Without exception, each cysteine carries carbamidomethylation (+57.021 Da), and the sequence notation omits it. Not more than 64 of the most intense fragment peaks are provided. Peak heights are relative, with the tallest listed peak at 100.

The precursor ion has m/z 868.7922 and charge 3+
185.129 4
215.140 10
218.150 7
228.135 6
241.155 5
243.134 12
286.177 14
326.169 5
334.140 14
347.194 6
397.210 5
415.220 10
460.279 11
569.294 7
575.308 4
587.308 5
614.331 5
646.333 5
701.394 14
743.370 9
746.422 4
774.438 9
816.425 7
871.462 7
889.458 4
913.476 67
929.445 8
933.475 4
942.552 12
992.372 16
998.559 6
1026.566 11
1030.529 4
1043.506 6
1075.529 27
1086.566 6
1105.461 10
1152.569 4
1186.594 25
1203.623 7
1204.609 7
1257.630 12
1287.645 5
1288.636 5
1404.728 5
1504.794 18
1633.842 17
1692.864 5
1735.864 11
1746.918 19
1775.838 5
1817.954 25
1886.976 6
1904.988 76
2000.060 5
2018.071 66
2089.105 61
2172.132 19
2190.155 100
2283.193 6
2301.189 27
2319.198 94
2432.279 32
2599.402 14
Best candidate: TAIETALSALETSLKGEDKADIEAK
Conf.: secure
Competing matches: none
Modified residues: none
Chemical formula: C111H190N28O43
Calculated mass: 2603.3542 Da
Precursor error: +0.2 ppm
Share of listed intensity explained: 71%
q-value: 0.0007
Residues whose order the peaks leave open: T1-A2, T12-L14, G16-E17, K19-A20, A24-K25
Ion assignments:
int. AI 185.129
int. IE-CO 215.140
y2 218.150
int. IE 243.134
b3 286.177
y3 347.194
b4-H2O 397.210
b4 415.220
y4 460.279
b6-H2O 569.294
y5 575.308
b6 587.308
y7 774.438
y8-H2O 871.462
y8 889.458
y10 1075.529
y11-NH3 1186.594
y11 1203.623
y14 1504.794
y15 1633.842
y16 1746.918
y17 1817.954
y18-H2O 1886.976
y18 1904.988
y19-H2O 2000.060
y19 2018.071
y20 2089.105
y21-H2O 2172.132
y21 2190.155
y22-H2O 2301.189
y22 2319.198
y23 2432.279

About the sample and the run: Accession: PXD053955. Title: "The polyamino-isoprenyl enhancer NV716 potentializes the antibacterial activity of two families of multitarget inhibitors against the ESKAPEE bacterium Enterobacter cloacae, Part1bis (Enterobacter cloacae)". The sample derives from Enterobacter cloacae. Conditions of this sample: strain: ATCC 23355; material: cell lysate; extract: streptavidin enrichment of click-labelled proteins. The peptides result from digestion with trypsin. Source instrument: Q Exactive Plus. Note that fragments of known charge are reported as if singly charged.